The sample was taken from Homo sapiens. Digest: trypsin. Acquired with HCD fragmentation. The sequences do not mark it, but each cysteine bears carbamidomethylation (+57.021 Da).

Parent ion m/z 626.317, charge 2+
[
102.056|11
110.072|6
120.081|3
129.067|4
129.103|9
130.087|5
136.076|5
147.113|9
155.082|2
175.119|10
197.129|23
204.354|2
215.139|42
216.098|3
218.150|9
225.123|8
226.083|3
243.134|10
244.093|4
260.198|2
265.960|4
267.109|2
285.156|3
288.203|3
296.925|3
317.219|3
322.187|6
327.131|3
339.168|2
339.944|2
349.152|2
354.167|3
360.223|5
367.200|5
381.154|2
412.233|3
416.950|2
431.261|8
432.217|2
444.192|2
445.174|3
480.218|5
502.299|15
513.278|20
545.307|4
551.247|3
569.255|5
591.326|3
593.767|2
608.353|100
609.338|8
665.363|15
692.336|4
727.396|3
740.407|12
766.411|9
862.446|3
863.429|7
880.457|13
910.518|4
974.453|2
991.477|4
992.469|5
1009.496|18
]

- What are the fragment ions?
  147.113 is y1 | 218.150 is y2 | 317.219 is y3 | 431.261 is y4 | 502.299 is y5 | 665.363 is y6 | 766.411 is y7 | 880.457 is y8 | 1009.496 is y9 | 243.134 is b2 | 129.103 is y1-18 | 130.087 is y1-17 | 862.446 is y8-18 | 863.429 is y8-17 | 432.217 is y8-17^2 | 991.477 is y9-18 | 992.469 is y9-17 | 225.123 is b2-18 | 354.167 is b3-18 | 569.255 is b5-18 | 102.056 is a1 | 215.139 is a2 | 216.098 is NT internal | 226.083 is EN-18 internal | 244.093 is EN internal | 285.156 is ANV internal | 349.152 is YAN internal | 136.076 is Y immonium

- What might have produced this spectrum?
  EIENTYANVAK
Estimated probability: 0.99
Other possibilities: none

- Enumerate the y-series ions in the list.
  y1, y2, y3, y4, y5, y6, y7, y8 and y9.

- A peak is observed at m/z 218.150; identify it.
  Identity of m/z 218.150: y2 - the last 2 residues (AK), charge 1+.

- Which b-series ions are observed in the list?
  b2.

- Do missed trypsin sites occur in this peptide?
  No site was missed.